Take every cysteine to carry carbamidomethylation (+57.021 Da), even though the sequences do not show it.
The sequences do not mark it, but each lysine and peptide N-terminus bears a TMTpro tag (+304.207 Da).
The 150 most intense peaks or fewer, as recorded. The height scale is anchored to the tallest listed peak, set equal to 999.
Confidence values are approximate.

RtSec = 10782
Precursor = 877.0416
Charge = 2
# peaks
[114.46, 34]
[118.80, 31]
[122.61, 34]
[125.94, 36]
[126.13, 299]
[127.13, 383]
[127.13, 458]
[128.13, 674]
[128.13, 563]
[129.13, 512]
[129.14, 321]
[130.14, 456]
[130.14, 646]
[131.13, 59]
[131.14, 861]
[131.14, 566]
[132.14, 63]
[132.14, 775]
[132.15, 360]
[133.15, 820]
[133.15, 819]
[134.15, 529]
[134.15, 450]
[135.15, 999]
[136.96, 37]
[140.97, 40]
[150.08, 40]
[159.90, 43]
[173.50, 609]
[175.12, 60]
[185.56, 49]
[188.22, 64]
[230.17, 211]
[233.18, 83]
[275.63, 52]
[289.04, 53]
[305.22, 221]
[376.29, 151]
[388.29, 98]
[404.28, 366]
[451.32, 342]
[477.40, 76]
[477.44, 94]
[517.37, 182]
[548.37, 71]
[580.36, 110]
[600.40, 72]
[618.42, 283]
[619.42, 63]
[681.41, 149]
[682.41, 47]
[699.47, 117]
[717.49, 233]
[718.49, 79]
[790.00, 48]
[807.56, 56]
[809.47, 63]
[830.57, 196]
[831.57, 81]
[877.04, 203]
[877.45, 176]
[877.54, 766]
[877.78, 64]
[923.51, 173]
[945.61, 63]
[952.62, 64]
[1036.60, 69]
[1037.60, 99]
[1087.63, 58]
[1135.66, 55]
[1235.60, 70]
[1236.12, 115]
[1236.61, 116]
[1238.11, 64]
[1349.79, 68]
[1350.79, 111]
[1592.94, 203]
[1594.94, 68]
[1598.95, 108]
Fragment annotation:
reporter ion	126.13
reporter ion	127.13
reporter ion	127.13
reporter ion	128.13
reporter ion	128.13
reporter ion	129.13
reporter ion	129.14
reporter ion	130.14
reporter ion	130.14
reporter ion	131.13
reporter ion	131.14
reporter ion	131.14
reporter ion	132.14
reporter ion	132.14
reporter ion	132.15
reporter ion	133.15
reporter ion	133.15
reporter ion	134.15
reporter ion	134.15
reporter ion	135.15
intact tag	305.22
a1	376.29
b1	404.28
y1	451.32
b2	517.37
b3-H2O	600.40
b3	618.42
b3 M+1	619.42
b4-H2O	699.47
b4	717.49
b4 M+1	718.49
b5	830.57
b5 M+1	831.57
Putative peptide: VLTVINQTQK at M+1
Estimated confidence: about even, 40%
Other contenders: VLTVGDRTGVK [less likely, 25%]; something unlisted [less likely, 35%]
More than one sequence is compatible with the scan.

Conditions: Organism: Mus musculus. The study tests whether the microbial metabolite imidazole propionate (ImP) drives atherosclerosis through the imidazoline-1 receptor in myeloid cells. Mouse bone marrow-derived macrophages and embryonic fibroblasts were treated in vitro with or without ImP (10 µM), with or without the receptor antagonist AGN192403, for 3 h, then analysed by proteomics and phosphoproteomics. Digestion was done with trypsin. Acquisition details: instrument Orbitrap Fusion, fragmentation HCD.